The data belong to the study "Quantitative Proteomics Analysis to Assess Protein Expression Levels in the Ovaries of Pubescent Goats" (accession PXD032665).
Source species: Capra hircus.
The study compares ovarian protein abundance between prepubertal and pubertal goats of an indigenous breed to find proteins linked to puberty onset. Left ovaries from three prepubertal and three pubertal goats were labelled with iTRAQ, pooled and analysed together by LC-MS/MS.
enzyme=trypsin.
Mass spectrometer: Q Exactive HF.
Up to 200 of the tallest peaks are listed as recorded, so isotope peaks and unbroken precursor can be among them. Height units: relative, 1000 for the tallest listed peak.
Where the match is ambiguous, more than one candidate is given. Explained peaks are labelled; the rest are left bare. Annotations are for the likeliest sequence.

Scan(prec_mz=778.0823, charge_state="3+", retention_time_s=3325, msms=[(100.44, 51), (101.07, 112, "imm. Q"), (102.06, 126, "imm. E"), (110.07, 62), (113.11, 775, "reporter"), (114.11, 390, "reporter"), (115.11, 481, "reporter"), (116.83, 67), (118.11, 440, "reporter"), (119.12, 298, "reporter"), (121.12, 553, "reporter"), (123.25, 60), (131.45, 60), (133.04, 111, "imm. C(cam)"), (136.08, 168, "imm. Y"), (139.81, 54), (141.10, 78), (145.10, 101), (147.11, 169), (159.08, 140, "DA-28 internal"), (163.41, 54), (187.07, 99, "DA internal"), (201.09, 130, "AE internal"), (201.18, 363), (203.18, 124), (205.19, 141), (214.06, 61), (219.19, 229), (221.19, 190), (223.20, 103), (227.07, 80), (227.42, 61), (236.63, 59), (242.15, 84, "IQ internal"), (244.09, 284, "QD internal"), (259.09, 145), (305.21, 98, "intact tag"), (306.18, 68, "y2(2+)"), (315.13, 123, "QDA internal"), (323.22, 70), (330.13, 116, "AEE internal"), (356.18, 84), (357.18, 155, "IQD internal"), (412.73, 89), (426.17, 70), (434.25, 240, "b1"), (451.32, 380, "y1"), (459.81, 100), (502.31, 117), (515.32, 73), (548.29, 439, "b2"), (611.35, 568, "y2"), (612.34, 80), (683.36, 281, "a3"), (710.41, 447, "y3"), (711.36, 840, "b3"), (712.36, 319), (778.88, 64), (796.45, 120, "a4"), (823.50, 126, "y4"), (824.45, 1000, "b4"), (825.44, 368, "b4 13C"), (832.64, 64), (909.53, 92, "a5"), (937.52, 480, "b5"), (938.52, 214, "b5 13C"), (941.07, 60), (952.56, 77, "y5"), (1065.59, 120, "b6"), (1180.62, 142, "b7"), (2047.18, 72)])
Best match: (itraq8)-ENYLIQDAEEIVC(cam)K(itraq8)
Probability: 99%
Next best: -
Formula: C88[13C]14H166N24[15N]2O33S
Monoisotopic mass: 2331.2242 Da
Bond coverage: 12 of 13
Protein match: Complement factor H (CFH, A0A452FF76)
Location: 841-854
Protein's organism: Capra hircus
Measured neutral mass: 2331.225 Da
Residues the ladder does not order: A8-E9